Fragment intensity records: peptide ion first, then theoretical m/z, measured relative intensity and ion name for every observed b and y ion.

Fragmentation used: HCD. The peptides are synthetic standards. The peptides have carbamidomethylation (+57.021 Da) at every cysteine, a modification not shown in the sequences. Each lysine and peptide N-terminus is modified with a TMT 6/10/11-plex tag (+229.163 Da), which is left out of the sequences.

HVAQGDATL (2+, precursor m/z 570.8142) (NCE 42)
1) 132.102:110 <y(1)>
2) 233.150:240 <y(2)>
3) 333.200:260 <b(4)²⁺>
4) 361.711:160 <b(5)²⁺>
5) 367.229:1000 <b(1)>
6) 419.224:490 <b(6)²⁺>
7) 454.743:10 <b(7)²⁺>
8) 466.298:710 <b(2)>
9) 537.335:710 <b(3)>
10) 665.393:150 <b(4)>
11) 722.415:60 <b(5)>
12) 837.442:380 <b(6)>
13) 908.479:50 <b(7)>

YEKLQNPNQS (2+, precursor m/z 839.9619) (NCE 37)
1) 234.108:60 <y(2)>
2) 348.151:30 <y(3)>
3) 393.234:100 <b(1)>
4) 445.204:150 <y(4)>
5) 522.276:160 <b(2)>
6) 559.247:20 <y(5)>
7) 560.842:480 <b(5)²⁺>
8) 617.863:1000 <b(6)²⁺>
9) 666.390:160 <b(7)²⁺>
10) 723.411:390 <b(8)²⁺>
11) 787.441:130 <b(9)²⁺>
12) 879.534:170 <b(3)>
13) 992.618:130 <b(4)>
14) 1120.677:170 <b(5)>
15) 1157.648:30 <y(8)>
16) 1234.720:280 <b(6)>
17) 1286.690:20 <y(9)>
18) 1445.815:20 <b(8)>

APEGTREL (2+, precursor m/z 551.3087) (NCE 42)
1) 132.102:110 <y(1)>
2) 301.207:1000 <b(1)>
3) 398.260:50 <b(2)>
4) 401.209:60 <y(7)²⁺>
5) 417.246:60 <y(3)>
6) 421.240:260 <b(6)²⁺>
7) 485.761:80 <b(7)²⁺>
8) 527.303:500 <b(3)>
9) 575.315:500 <y(5)>
10) 584.324:380 <b(4)>
11) 685.372:170 <b(5)>
12) 704.357:90 <y(6)>
13) 801.410:640 <y(7)>

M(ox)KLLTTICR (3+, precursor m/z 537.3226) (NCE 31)
1) 175.119:1000 <y(1)>
2) 335.150:60 <y(2)>
3) 367.735:200 <b(2)²⁺>
4) 377.206:110 <b(1)>
5) 424.277:290 <b(3)²⁺>
6) 448.234:90 <y(3)>
7) 480.819:460 <b(4)²⁺>
8) 549.281:190 <y(4)>
9) 581.867:680 <b(6)²⁺>
10) 617.381:740 <y(8)²⁺>
11) 638.409:610 <b(7)²⁺>
12) 650.329:550 <y(5)>
13) 718.424:390 <b(8)²⁺>
14) 763.413:320 <y(6)>
15) 876.497:300 <y(7)>